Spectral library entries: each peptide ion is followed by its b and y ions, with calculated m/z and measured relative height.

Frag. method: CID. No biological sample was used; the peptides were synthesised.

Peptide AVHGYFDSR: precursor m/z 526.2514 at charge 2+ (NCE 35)
[171.113] 1 b2
[175.119] 1 y1
[183.100] 1 b4^2+
[262.151] 73 y2
[308.172] 12 b3
[338.166] 1 b6^2+
[344.158] 1 y5^2+
[365.193] 4 b4
[377.178] 1 y3
[439.196] 1 b8^2+
[441.199] 100 y7^2+
[490.733] 4 y8^2+
[675.325] 2 b6
[687.310] 7 y5
[744.331] 37 y6
[790.352] 70 b7
[877.384] 1 b8
[881.390] 5 y7

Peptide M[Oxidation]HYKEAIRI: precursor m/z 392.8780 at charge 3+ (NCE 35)
[132.102] 5 y1
[143.054] 1 b2^2+
[201.147] 5 y3^2+
[236.666] 7 y4^2+
[285.102] 34 b2
[288.203] 50 y2
[288.634] 50 b4^2+
[301.187] 4 y5^2+
[353.155] 41 b5^2+
[365.235] 40 y6^2+
[388.673] 1 b6^2+
[401.287] 41 y3
[445.215] 2 b7^2+
[446.766] 100 y7^2+
[448.165] 31 b3
[472.324] 82 y4
[515.296] 57 y8^2+
[523.266] 13 b8^2+
[576.260] 18 b4
[601.367] 44 y5
[705.302] 1 b5
[729.462] 1 y6
[776.340] 1 b6
[889.424] 1 b7
[892.525] 1 y7

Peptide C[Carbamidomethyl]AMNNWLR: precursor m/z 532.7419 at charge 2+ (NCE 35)
[175.119] 20 y1
[232.075] 30 b2
[288.203] 28 y2
[351.688] 1 y5^2+
[363.116] 34 b3
[417.208] 10 y6^2+
[452.727] 2 y7^2+
[474.282] 23 y3
[477.158] 11 b4
[588.325] 26 y4
[591.201] 7 b5
[702.368] 64 y5
[777.281] 6 b6
[833.409] 100 y6
[890.365] 11 b7
[904.446] 7 y7

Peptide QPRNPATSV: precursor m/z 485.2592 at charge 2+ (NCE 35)
[205.118] 100 y2
[226.119] 3 b2
[297.161] 1 b5^2+
[306.166] 50 y3
[332.680] 1 b6^2+
[377.203] 1 y4
[382.220] 3 b3
[383.204] 19 b7^2+
[421.230] 2 y8^2+
[426.720] 49 b8^2+
[474.256] 27 y5
[496.263] 11 b4
[588.299] 3 y6
[593.315] 1 b5
[664.353] 22 b6
[744.400] 1 y7
[765.400] 27 b7
[841.453] 1 y8
[852.432] 3 b8

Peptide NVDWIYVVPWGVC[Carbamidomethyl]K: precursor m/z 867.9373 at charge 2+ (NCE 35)
[307.143] 5 y2
[329.146] 3 b3
[406.212] 1 y3
[463.233] 4 y4
[515.225] 12 b4
[554.286] 1 y9^2+
[610.828] 1 y10^2+
[628.309] 24 b5
[649.313] 2 y5
[703.868] 1 y11^2+
[746.365] 100 y6
[761.382] 1 y12^2+
[791.372] 14 b6
[845.434] 49 y7
[890.441] 24 b7
[944.502] 21 y8
[989.509] 60 b8
[1086.562] 1 b9
[1107.566] 59 y9
[1220.650] 16 y10
[1272.641] 3 b10
[1329.663] 1 b11
[1406.729] 3 y11
[1428.731] 5 b12
[1521.756] 5 y12
[1588.762] 1 b13

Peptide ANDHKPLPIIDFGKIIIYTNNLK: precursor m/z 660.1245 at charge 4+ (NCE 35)
[186.087] 1 b2
[260.197] 2 y2
[291.824] 1 b8^3+
[295.169] 1 y5^2+
[301.114] 2 b3
[332.164] 2 b6^2+
[376.701] 5 y6^2+
[388.706] 15 b7^2+
[405.556] 1 b11^3+
[407.252] 1 y10^3+
[426.259] 1 y11^3+
[433.243] 8 y7^2+
[437.233] 14 b8^2+
[438.173] 4 b4
[454.579] 4 b12^3+
[473.586] 3 b13^3+
[475.282] 1 y12^3+
[488.283] 17 y4
[493.775] 48 b9^2+
[516.284] 11 b14^3+
[546.327] 19 y9^2+
[550.317] 36 b10^2+
[551.319] 12 y14^3+
[553.979] 24 b15^3+
[566.268] 10 b5
[589.330] 47 y5
[591.673] 81 b16^3+
[607.830] 23 b11^2+
[610.374] 4 y10^2+
[621.364] 47 y16^3+
[629.368] 61 b17^3+
[638.885] 28 y11^2+
[681.364] 15 b12^2+
[683.723] 15 b18^3+
[691.410] 4 y18^3+
[709.875] 23 b13^2+
[712.419] 46 y12^2+
[734.108] 8 y19^3+
[752.394] 100 y6
[755.419] 25 b20^3+
[769.932] 59 y13^2+
[773.922] 57 b14^2+
[776.405] 41 b7
[779.795] 17 y20^3+
[793.434] 9 b21^3+
[818.137] 27 y21^3+
[826.475] 71 y14^2+
[830.464] 49 b15^2+
[856.151] 7 y22^3+
[865.478] 58 y7
[873.458] 5 b8
[883.017] 40 y15^2+
[887.007] 59 b16^2+
[931.543] 29 y16^2+
[943.549] 25 b17^2+
[978.562] 23 y8
[986.542] 6 b9
[988.085] 1 y17^2+
[1025.080] 5 b18^2+
[1036.611] 7 y18^2+
[1075.604] 4 b19^2+
[1091.646] 9 y9
[1099.626] 2 b10
[1100.659] 3 y19^2+
[1132.625] 1 b20^2+
[1189.647] 3 b21^2+
[1214.653] 2 b11
[1219.741] 1 y10
[1276.762] 1 y11
[1546.838] 1 b14

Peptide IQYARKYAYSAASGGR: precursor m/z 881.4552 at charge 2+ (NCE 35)
[289.162] 2 y3
[376.194] 6 y4
[405.213] 9 b3
[420.204] 1 y9^2+
[447.231] 7 y5
[476.250] 5 b4
[497.777] 1 b8^2+
[518.268] 8 y6
[565.783] 3 y11^2+
[579.309] 1 b9^2+
[605.300] 22 y7
[622.825] 1 b10^2+
[632.352] 25 b5
[643.834] 10 y12^2+
[658.343] 2 b11^2+
[679.352] 6 y13^2+
[693.862] 2 b12^2+
[737.378] 4 b13^2+
[760.446] 29 b6
[760.884] 29 y14^2+
[765.889] 3 b14^2+
[768.363] 30 y8
[794.399] 4 b15^2+
[824.913] 6 y15^2+
[839.401] 53 y9
[923.510] 9 b7
[994.547] 14 b8
[1002.464] 85 y10
[1130.559] 100 y11
[1157.610] 19 b9
[1244.642] 7 b10
[1286.660] 2 y12
[1315.679] 12 b11
[1357.697] 1 y13
[1386.716] 13 b12
[1473.749] 4 b13
[1520.760] 1 y14
[1530.770] 2 b14
[1587.791] 17 b15